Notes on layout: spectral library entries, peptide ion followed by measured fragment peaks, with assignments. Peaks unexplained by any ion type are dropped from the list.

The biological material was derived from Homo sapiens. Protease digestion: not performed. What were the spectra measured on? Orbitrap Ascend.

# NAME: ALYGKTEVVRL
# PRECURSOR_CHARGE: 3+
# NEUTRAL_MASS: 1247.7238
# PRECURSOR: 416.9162
m/e       rel. int. ion
157.134   37        a2
422.767   17        y7^2
442.272   8         y8-H2O^2
486.340   14        y4
523.804   6         y9-H2O^2
589.349   6         y10^2
615.384   14        y5
716.431   100       y6
844.526   9         y7
901.542   33        y8
1064.613  47        y9
END
Conf.: 0.99